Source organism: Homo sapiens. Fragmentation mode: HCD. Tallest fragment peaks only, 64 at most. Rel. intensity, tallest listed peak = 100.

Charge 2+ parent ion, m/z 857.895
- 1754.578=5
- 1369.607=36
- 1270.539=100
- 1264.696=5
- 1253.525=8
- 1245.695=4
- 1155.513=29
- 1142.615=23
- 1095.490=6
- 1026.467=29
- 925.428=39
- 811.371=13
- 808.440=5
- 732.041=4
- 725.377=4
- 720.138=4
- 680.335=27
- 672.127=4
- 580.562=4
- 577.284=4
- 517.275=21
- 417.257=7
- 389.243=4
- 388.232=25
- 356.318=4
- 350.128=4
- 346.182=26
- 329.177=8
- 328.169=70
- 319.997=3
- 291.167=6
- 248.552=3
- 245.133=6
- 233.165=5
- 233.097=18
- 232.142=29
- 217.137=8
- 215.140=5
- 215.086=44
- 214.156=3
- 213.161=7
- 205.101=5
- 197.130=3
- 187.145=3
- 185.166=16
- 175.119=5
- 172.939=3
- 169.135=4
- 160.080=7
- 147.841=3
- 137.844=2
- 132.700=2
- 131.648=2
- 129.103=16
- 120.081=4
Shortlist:
* MTLVDETNMYEGVGR, probability 99%
Elemental formula: C71H115N19O26S2 | Calculated monoisotopic mass: 1713.7702 Da | Cleavages seen: 12 of 14 | Source protein: Prefoldin subunit 1 (PFDN1, O60925) | Protein positions: 52-66 | Taxon: Homo sapiens | Order not shown by the fragments: M1-T2, G12-V13
Peaks accounted for: y1 at 175.12, internal LV-CO at 185.17, internal TL-CO at 187.15, internal TL-H2O at 197.13, a2 at 205.10, internal LV at 213.16, b2-H2O at 215.09, internal TL at 215.14, y2 at 232.14, b2 at 233.10, b3-H2O at 328.17, b3 at 346.18, y4 at 388.23, y5 at 517.28, y6 at 680.34, y7 at 811.37, y8 at 925.43, y9 at 1026.47, y10 at 1155.51, y11-NH3 at 1253.53, y11 at 1270.54, y12 at 1369.61